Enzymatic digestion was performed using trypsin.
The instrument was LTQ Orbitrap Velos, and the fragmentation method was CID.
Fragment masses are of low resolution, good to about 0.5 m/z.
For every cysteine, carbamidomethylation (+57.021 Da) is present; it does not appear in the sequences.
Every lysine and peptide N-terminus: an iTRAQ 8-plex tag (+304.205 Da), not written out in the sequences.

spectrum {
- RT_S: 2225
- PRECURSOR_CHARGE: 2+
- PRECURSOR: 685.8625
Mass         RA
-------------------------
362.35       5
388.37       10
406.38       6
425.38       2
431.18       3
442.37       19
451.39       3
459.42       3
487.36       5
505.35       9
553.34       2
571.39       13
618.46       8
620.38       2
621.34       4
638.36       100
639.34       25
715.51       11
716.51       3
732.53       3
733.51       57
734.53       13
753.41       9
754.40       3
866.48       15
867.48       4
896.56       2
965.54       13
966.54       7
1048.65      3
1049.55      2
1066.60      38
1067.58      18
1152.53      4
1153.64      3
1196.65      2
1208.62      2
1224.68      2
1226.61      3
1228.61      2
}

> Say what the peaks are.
{"y5": 638.36, "y6 +D": 753.41, "y7 +I": 866.48, "y8 +V": 965.54, "b1 +T": 406.38, "b2 +V": 505.35, "b3 +I": 618.46, "b4 +D": 733.51, "b5 +Y": 896.56, "b8 +NGE": 1196.65, "y5-H2O": 620.38, "y5-NH3": 621.34, "b2-H2O": 487.36, "b4-H2O": 715.51, "y5 isotope": 639.34, "b4 isotope": 734.53, "y6 isotope": 754.40, "y7 isotope": 867.48, "y8 isotope": 966.54}

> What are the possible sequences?
TVIDYNGER - secure, 99%

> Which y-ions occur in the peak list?
y5, y6, y7 and y8.

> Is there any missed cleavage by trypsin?
None present.

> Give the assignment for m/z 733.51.
That peak, m/z 733.51, is b4: the first 4 residues (TVID), charge 1+.